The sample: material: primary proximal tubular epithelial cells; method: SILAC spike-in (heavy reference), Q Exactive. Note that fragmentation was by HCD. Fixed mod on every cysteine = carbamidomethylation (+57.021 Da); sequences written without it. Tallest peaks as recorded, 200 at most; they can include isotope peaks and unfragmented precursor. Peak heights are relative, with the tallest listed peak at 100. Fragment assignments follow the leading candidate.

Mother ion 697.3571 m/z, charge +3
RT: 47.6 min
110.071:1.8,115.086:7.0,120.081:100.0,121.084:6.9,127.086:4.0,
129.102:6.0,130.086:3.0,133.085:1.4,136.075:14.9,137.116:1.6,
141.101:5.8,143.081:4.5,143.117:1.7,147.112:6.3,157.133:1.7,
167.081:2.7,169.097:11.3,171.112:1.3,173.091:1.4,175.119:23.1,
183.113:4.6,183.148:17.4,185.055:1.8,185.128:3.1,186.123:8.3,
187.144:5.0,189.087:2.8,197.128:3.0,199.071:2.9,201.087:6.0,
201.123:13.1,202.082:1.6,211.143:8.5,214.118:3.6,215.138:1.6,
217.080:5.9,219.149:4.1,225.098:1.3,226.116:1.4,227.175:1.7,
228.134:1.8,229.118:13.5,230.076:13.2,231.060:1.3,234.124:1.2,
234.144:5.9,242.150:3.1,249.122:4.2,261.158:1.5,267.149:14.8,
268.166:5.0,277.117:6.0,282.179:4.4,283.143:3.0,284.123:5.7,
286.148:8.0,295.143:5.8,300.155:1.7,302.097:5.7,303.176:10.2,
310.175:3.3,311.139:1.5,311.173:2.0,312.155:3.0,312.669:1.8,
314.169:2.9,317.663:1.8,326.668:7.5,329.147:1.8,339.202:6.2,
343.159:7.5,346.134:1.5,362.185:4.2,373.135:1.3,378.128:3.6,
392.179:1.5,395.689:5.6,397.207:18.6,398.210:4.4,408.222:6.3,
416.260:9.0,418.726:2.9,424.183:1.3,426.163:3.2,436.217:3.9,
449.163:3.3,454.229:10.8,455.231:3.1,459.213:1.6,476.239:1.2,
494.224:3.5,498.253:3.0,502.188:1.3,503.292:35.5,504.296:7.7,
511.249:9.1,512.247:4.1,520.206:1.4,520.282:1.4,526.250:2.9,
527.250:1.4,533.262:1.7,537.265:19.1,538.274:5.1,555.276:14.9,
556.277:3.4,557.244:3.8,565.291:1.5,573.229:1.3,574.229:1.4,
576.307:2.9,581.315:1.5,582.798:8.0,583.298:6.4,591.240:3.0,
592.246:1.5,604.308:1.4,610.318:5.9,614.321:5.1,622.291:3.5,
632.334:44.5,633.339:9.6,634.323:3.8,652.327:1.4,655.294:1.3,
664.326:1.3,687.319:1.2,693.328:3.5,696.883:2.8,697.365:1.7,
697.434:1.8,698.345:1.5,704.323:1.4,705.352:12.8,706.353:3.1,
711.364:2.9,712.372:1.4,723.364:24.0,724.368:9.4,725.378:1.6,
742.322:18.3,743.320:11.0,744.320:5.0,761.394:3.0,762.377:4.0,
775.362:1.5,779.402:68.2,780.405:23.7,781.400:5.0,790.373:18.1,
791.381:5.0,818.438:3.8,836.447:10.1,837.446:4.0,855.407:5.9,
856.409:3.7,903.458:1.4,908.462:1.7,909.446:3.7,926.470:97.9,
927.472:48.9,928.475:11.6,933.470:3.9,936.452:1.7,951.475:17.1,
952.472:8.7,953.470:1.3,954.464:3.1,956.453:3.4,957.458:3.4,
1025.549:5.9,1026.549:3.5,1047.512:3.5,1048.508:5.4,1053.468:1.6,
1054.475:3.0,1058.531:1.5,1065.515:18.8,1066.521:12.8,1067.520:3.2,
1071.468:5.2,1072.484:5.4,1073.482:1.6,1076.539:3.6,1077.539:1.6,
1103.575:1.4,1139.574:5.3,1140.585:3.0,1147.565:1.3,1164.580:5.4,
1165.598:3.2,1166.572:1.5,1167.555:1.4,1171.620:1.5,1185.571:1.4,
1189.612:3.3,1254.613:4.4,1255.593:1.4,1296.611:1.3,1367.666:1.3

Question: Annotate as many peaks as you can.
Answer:
175.119	y1
303.176	y2
416.260	y3
503.292	y4
632.334	y5
779.402	y6
926.470	y7
1139.574	y9
1254.613	y10
211.143	b2
268.166	b3
339.202	b4
454.229	b5
555.276	b6
652.327	b7
723.364	b8
836.447	b9
951.475	b10
1065.515	b11
1164.580	b12
286.148	y2-NH3
614.321	y5-H2O
761.394	y6-H2O
762.377	y6-NH3
908.462	y7-H2O
909.446	y7-NH3
436.217	b5-H2O
537.265	b6-H2O
634.323	b7-H2O
705.352	b8-H2O
818.438	b9-H2O
933.470	b10-H2O
1047.512	b11-H2O
1147.565	b12-NH3
183.148	a2
141.101	internal PA-CO
143.117	internal LG-CO
157.133	internal AL-CO
169.097	internal PA
171.112	internal LG
183.113	internal SL-H2O
185.128	internal AL
186.123	internal NV-CO
189.087	internal DT-CO
199.071	internal DT-H2O
201.123	internal SL
202.082	internal DN-CO
214.118	internal NV
217.080	internal DT
229.118	internal LD
230.076	internal DN
242.150	internal LQ
249.122	internal FE-CO
267.149	internal FF-CO
277.117	internal FE
282.179	internal PAL
295.143	internal FF
300.155	internal ALD
329.147	internal DNV
343.159	internal LDN
397.207	internal PALD
424.183	internal FFE
511.249	internal PALDN
610.318	internal PALDNV
120.081	imm F
121.084	imm F M+1
398.210	internal PALD M+1
455.231	b5 M+1
504.296	y4 M+1
556.277	b6 M+1
633.339	y5 M+1
706.353	b8-H2O M+1
724.368	b8 M+1
725.378	b8 M+2
780.405	y6 M+1
837.446	b9 M+1
927.472	y7 M+1
928.475	y7 M+2
952.472	b10 M+1
953.470	b10 M+2
1066.521	b11 M+1
1067.520	b11 M+2
1140.585	y9 M+1

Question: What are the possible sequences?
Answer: PLGADTPALDNVFFESLQR, near certain